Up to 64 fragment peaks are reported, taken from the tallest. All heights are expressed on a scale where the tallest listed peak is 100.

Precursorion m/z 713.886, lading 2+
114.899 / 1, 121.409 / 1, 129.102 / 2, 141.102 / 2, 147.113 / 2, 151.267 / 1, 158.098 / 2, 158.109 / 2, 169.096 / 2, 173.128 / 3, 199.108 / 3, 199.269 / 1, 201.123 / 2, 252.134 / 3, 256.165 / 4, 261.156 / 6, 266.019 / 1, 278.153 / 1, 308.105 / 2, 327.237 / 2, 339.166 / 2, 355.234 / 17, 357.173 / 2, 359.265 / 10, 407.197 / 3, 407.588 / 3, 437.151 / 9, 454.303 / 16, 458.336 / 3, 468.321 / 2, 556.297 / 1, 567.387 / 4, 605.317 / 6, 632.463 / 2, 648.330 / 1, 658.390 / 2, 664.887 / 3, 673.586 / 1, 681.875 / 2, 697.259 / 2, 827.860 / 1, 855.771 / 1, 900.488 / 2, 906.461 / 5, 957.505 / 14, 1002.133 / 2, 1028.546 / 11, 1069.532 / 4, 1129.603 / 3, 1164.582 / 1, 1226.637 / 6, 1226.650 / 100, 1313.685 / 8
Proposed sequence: ISPTAGNQNGLLNK
Probability: 0.99
Monoisotopic mass: 1425.7576 Da
Protein: Autism susceptibility gene 2 protein (AUTS2, Q8WXX7)
Residues: 1197-1210
Species: Homo sapiens
Precursor neutral mass: 1425.757 Da
Explained peaks: 129.102 = y1-H2O, 147.113 = y1, 173.128 = a2, 199.108 = internal-PT, 201.123 = b2, 261.156 = y2, 556.297 = y11-H2O^2, 605.317 = y12-NH3^2, 648.330 = y13-H2O^2, 658.390 = y6, 900.488 = y8, 957.505 = y9, 1028.546 = y10, 1129.603 = y11, 1226.650 = y12, 1313.685 = y13

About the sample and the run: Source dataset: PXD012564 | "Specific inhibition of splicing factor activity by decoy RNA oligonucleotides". Origin (species): Homo sapiens. On-bead trypsin digestion of oligonucleotide pull-downs (DTT reduction, iodoacetamide alkylation in urea), C18 stage-tip desalting; nano-UPLC (Easy-nLC1000) with a 240-min gradient on a Q Exactive Plus, HCD; MaxQuant/Perseus label-free analysis. Sample conditions: strain: HEK293; material: nuclear extract; extract: biotinylated RNA oligonucleotide pull-down. Proteolysis was carried out with trypsin. Processing: isotope clusters collapsed and converted to charge 1; other peaks left as measured.